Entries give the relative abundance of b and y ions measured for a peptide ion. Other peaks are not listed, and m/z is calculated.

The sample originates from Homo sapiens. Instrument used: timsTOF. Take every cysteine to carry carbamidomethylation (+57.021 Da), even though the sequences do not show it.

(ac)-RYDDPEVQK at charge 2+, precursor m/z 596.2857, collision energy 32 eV
362.182	189 = b2
374.240	378 = y3
477.209	274 = b3
592.236	999 = b4
600.335	355 = y5
689.289	235 = b5
715.362	197 = y6
818.332	586 = b6
830.389	127 = y7
917.400	478 = b7
993.452	370 = y8
1045.458	185 = b8

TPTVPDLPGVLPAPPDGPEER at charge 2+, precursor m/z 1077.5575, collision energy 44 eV
399.224	634 = b4
587.278	503 = y5
611.304	715 = b6
896.411	439 = y8
977.530	374 = b10
1064.501	999 = y10
1090.614	284 = b11

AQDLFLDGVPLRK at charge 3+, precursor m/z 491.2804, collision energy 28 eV
315.130	383 = b3
416.298	424 = y3
428.214	762 = b4
449.279	570 = y8^2
513.351	999 = y4
522.814	641 = y9^2
575.282	177 = b5
636.869	646 = y11^2
669.441	464 = y6
700.898	494 = y12^2
784.468	822 = y7
897.552	313 = y8
959.483	343 = b9
1044.620	227 = y9

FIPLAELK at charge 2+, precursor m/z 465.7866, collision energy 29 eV
260.197	100 = y2
261.160	42 = b2
389.239	139 = y3
460.277	138 = y4
573.361	223 = y5
670.413	999 = y6
671.376	65 = b6

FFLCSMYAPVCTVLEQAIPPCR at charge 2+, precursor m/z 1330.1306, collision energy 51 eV
529.255	999 = y4
642.339	266 = y5
841.435	310 = y7
949.395	205 = b7
970.477	205 = y8
1020.432	236 = b8
1639.829	179 = y14